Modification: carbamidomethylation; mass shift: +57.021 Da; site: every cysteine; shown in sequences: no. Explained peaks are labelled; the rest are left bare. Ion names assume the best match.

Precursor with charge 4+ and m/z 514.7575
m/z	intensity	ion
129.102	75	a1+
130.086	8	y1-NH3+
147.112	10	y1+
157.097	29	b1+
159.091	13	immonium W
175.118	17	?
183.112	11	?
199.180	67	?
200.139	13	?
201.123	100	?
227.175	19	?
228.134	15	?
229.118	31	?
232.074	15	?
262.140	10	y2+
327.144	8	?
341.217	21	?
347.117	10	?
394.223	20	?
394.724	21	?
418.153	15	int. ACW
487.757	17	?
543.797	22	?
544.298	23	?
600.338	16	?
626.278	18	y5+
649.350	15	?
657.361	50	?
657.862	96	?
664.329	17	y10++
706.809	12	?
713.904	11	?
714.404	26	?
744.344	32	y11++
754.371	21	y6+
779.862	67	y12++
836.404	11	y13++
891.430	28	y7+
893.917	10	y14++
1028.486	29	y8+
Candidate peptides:
1. (+43.01)-LLDIACWIHHKYNSDK - 0.99
Mods: carbamylation on the N-terminus
Molecular formula: C92H138N26O26S
Precursor mass error: +0.6 ppm
Backbone bonds with an ion: 12 of 15
Organism: Homo sapiens
Order taken from the database: W7-I8, Y12-S14

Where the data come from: The biological source of the sample is Homo sapiens. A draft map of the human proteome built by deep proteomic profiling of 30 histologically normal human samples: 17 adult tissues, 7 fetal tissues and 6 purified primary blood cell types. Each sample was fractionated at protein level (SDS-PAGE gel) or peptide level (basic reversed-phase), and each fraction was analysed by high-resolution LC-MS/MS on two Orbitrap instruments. The peptides result from digestion with trypsin. Fragmentation was carried out by HCD.